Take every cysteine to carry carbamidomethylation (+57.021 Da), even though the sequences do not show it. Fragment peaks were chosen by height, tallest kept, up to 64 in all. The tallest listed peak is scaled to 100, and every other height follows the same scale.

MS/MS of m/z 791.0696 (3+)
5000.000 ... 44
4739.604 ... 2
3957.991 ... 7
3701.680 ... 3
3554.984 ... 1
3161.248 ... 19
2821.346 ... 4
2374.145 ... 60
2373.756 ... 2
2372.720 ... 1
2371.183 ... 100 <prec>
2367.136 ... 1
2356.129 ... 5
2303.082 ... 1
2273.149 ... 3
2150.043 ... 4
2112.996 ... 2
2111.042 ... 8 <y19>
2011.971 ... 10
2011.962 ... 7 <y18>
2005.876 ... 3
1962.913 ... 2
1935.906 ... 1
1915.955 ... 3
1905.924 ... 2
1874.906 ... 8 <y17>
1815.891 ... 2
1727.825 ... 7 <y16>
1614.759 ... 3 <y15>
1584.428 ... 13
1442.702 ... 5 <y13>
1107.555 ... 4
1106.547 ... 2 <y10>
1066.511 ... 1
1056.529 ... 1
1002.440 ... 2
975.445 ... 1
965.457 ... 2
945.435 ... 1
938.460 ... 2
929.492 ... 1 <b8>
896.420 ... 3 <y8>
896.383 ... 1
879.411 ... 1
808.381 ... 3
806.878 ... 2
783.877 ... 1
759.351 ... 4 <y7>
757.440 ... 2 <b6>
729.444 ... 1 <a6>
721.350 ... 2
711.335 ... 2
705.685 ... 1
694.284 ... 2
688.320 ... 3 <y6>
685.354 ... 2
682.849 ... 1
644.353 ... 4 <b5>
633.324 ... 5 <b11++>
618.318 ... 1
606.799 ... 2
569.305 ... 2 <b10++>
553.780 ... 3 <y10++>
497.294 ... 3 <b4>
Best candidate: FLVHFIGDAHQPLHAGFHGDR [99%]
PTMs: none | Calculated mass: 2370.1770 Da | Error: +4.2 ppm | Bond coverage: 11 of 20 | Measured neutral mass: 2370.187 Da

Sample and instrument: The sample was taken from Adineta vaga. Conditions of this sample: material: whole animal soluble protein extract. The protein sample was treated with trypsin for digestion. Note that the instrument was timsTOF Pro.